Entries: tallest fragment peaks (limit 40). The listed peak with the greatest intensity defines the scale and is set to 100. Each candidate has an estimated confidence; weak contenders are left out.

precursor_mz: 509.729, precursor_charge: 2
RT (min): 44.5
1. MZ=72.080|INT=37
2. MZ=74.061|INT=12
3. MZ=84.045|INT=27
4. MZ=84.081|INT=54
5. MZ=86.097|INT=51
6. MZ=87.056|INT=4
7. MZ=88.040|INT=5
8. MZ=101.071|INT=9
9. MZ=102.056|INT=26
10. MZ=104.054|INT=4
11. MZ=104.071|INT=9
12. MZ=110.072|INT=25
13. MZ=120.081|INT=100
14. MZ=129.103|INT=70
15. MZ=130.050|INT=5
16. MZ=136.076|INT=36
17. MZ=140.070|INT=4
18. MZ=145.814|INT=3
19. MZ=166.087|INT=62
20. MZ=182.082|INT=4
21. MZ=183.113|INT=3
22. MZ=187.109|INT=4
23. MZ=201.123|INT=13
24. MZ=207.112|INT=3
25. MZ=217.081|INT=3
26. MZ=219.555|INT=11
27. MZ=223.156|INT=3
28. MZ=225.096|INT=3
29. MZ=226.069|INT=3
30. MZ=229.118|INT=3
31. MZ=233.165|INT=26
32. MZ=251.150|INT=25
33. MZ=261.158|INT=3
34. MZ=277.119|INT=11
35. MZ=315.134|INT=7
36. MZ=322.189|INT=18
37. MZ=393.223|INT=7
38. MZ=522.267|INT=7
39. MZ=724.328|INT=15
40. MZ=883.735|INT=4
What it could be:
  LHAAESDEF, probability 99%
Chemical formula: C44H63N11O17; Intensity explained: 53%; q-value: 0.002; From protein: Cell division cycle protein 27 homolog (CDC27, P30260); Location: 816-824; Residues whose order the peaks leave open: L1-H2, S6-D7
Peak identities:
- imm F, 120.081
- y_1, 166.087
- imm L/I, 86.097
- imm E-18, 84.045
- imm E, 102.056
- b_2, 251.150
- imm H, 110.072
- b_3, 322.189
- b_7, 724.328
- y_2-18, 277.119
- b_5, 522.267
- b_4, 393.223
- imm D, 88.040
- a_2, 223.156
- internal-ES, 217.081

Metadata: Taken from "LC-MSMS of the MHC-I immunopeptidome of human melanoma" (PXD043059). Sample species: Homo sapiens. The sample: extract: MHC class I immunoprecipitated peptides. No digest: the peptides were measured without adding a protease. The instrument in this experiment was orbitrap.